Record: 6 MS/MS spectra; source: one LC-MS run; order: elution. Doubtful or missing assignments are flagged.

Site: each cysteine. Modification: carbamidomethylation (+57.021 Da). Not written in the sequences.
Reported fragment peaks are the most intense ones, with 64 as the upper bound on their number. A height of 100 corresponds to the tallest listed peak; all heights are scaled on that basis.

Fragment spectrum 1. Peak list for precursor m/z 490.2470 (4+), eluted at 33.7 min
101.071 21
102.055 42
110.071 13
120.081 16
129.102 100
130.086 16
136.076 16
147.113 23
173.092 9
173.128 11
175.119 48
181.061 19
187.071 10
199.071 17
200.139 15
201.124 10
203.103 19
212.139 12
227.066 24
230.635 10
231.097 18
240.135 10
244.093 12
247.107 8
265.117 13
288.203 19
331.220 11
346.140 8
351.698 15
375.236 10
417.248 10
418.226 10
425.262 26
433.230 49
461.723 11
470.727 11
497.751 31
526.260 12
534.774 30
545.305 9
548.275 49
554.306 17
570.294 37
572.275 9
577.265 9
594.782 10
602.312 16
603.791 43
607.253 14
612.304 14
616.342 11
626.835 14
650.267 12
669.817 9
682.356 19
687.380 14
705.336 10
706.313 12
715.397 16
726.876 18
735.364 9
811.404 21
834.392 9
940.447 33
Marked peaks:
175.12  y1
288.20  y2
425.26  y3
554.31  y4
682.36  y5
811.40  y6
940.45  y7
470.73  y7 2+
534.77  y8 2+
570.29  y9 2+
626.84  y10 2+
418.23  y10 3+
726.88  y12 2+
577.27  b5
706.31  b6
461.72  y7-H2O 2+
526.26  y8-NH3 2+
212.14  b2-CH4SO
101.07  imm. Q
102.06  imm. E
110.07  imm. H
Leading candidate: M[Oxidation]KTEAELAKEEQEHLR - 0.99

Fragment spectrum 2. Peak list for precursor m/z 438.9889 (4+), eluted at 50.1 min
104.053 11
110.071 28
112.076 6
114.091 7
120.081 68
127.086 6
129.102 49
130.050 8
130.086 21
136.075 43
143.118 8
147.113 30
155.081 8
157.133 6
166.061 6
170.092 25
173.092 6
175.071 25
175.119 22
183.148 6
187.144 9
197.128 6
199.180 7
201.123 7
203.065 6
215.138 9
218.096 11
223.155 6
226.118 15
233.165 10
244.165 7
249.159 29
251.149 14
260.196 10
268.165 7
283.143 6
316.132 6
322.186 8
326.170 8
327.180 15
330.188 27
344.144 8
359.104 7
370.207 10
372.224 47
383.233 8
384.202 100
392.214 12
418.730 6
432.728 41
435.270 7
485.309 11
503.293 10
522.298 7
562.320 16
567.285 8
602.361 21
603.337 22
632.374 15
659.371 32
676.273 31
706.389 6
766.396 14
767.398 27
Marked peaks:
147.11  y1
392.21  y4
562.32  y6
659.37  y7
330.19  y7 2+
327.18  b5 2+
767.40  b6
384.20  b6 2+
432.73  b7 2+
129.10  y1-H2O
130.09  y1-NH3
120.08  b2-NH3 2+
268.17  PGL internal
104.05  imm. M
110.07  imm. H
Leading candidate: RVHLM[Oxidation]NPMVPGLTGSK - 0.90

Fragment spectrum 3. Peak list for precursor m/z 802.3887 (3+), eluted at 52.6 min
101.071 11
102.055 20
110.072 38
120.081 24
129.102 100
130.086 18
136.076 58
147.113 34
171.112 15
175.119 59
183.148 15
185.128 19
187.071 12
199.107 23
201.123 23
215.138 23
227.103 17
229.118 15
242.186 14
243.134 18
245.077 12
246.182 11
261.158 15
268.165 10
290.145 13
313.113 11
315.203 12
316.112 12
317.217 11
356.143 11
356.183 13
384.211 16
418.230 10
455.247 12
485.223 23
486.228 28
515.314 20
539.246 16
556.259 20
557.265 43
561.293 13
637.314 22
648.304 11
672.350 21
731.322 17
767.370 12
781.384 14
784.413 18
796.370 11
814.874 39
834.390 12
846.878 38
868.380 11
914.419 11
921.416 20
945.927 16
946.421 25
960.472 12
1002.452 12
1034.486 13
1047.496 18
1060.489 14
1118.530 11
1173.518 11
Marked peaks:
175.12  y1
290.15  y2
846.88  y15 2+
945.93  y17 2+
242.19  b2
515.31  b5
814.87  y15-CH4SO 2+
101.07  imm. Q
102.06  imm. E
110.07  imm. H
120.08  imm. F
946.42  y17 2+ iso1
Leading candidate: KLTATPTPLGGMTGFHM[Oxidation]QTEDR - 0.55; else KLTATPTPLGGM[Oxidation]TGFHMQTEDR - 0.35
The site of the modification is ambiguous.

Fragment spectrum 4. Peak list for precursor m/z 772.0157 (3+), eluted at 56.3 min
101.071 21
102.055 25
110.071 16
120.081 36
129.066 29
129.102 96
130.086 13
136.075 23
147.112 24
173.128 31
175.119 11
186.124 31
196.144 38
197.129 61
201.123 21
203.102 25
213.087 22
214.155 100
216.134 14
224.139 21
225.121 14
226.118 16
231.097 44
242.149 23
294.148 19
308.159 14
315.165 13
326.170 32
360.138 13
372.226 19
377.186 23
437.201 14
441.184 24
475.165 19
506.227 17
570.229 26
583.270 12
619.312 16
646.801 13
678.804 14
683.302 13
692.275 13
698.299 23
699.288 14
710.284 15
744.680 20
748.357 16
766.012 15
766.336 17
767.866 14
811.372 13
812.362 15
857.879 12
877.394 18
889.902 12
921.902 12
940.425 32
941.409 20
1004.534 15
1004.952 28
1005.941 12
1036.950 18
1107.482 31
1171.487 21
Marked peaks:
147.11  y1
294.15  y2
441.18  y3
570.23  y4
683.30  y5
812.36  y6
1171.49  y9
678.80  y11 2+
921.90  y15 2+
1036.95  y17 2+
242.15  b2
129.10  y1-H2O
130.09  y1-NH3
377.19  y3-CH4SO
506.23  y4-CH4SO
619.31  y5-CH4SO
748.36  y6-CH4SO
877.39  y7-CH4SO
1107.48  y9-CH4SO
646.80  y11-CH4SO 2+
889.90  y15-CH4SO 2+
1004.95  y17-CH4SO 2+
224.14  b2-H2O
225.12  b2-NH3
326.17  b3-NH3
583.27  b5-H2O
698.30  b6-H2O
699.29  b6-NH3
811.37  b7-H2O
940.43  b8-H2O
101.07  a1
214.16  a2
766.01  precursor-H2O 3+
766.34  precursor-NH3 3+
315.17  EGK internal
360.14  TEE internal
475.17  TEED internal
102.06  imm. E
Leading candidate: QITEEDLEGKTEEEIEM[Oxidation]M[Oxidation]K - 0.99

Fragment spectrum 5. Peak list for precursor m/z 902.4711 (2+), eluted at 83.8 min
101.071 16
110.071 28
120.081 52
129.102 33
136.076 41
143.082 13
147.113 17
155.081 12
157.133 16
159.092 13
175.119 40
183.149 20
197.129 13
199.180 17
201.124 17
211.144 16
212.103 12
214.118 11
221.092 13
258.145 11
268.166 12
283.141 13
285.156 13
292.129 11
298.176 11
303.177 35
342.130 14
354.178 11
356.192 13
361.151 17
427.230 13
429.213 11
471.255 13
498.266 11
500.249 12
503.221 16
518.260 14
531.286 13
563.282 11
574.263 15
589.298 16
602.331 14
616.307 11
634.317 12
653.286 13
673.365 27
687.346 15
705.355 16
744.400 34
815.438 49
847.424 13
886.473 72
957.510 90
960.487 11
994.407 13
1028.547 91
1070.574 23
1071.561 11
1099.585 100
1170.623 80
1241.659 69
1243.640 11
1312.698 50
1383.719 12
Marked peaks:
175.12  y1
303.18  y2
531.29  y4
602.33  y5
673.37  y6
744.40  y7
815.44  y8
886.47  y9
957.51  y10
1028.55  y11
1099.59  y12
1170.62  y13
1241.66  y14
1312.70  y15
221.09  b2
563.28  b6
634.32  b7
705.36  b8
847.42  b10
616.31  b7-H2O
687.35  b8-H2O
143.08  AA internal
201.12  LS internal
214.12  AAA internal
258.15  GLS internal
285.16  AAAA internal
101.07  imm. Q
136.08  imm. Y
Leading candidate: YGLSAAAAAAAAAAAAVEQR - 0.99

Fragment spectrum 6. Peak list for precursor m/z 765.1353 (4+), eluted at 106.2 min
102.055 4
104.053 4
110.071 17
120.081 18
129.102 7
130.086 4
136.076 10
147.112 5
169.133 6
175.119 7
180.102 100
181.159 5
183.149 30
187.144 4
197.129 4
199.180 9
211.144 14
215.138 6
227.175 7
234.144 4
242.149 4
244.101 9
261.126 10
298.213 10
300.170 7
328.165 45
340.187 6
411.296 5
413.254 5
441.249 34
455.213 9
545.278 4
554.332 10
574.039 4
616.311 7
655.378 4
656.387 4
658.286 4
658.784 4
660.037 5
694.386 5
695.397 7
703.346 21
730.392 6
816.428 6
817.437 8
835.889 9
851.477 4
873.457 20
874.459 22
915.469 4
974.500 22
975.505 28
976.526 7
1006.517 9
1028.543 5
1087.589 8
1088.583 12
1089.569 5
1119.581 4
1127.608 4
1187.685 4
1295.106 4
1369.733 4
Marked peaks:
147.11  y1
234.14  y2
730.39  y6
915.47  y8
1028.54  y9
1127.61  y10
1369.73  y12
261.13  b2
129.10  y1-H2O
130.09  y1-NH3
215.14  y4-NH3 2+
976.53  y17-NH3 2+
197.13  b2-CH4SO
835.89  b14-H2O 2+
102.06  imm. E
104.05  imm. M
110.07  imm. H
120.08  imm. F
Leading candidate: IM[Oxidation]PLEDMNEFTTHILEVINAHM[Oxidation]VLSK - 0.85; else anything else - 0.15

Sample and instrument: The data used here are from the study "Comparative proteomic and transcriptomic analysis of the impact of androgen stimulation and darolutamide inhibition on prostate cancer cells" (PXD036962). Source species: Homo sapiens. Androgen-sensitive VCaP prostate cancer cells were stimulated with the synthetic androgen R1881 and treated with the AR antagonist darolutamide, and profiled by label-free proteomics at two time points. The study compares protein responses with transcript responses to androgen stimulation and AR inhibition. The sample: strain: VCaP; material: prostate cancer cell line. The digestion used trypsin. Acquisition: HCD on Q Exactive Plus.